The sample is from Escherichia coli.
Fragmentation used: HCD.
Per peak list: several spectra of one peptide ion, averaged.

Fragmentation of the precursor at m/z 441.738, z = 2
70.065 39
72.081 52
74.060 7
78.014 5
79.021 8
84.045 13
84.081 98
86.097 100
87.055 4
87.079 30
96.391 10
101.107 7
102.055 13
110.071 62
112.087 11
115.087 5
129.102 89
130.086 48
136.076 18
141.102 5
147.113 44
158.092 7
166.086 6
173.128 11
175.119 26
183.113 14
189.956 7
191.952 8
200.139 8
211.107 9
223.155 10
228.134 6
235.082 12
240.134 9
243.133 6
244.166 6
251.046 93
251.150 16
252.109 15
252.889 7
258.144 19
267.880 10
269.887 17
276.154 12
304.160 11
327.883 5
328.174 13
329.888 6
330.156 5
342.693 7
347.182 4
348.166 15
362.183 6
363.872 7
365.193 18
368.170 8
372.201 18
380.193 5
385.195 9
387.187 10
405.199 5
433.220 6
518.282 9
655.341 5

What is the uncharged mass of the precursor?
Neutral mass = 2 × (m/z − 1.00728) = 881.461 Da.

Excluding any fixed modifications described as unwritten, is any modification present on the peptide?
No modifications to list.

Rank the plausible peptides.
LNHLEEK (prob. 0.99)

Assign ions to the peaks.
84.045 -> imm. E-H2O, 84.081 -> imm. K-NH3, 86.097 -> imm. L/I, 87.055 -> imm. N, 101.107 -> imm. K, 102.055 -> imm. E, 110.071 -> imm. H, 129.102 -> y1-H2O, 130.086 -> y1-NH3, 147.113 -> y1, 200.139 -> a2, 211.107 -> b2-NH3, 228.134 -> b2, 258.144 -> y2-H2O, 276.154 -> y2, 304.160 -> b5²⁺, 328.174 -> y5²⁺, 347.182 -> b3-H2O, 348.166 -> b3-NH3, 362.183 -> int(HLE-H2O), 365.193 -> b3, 380.193 -> int(HLE), 385.195 -> y6²⁺, 387.187 -> y3-H2O, 405.199 -> y3, 433.220 -> p-NH3²⁺, 518.282 -> y4, 655.341 -> y5

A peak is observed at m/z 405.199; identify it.
The m/z 405.199 peak is y3, meaning the last 3 residues (EEK), charge 1+.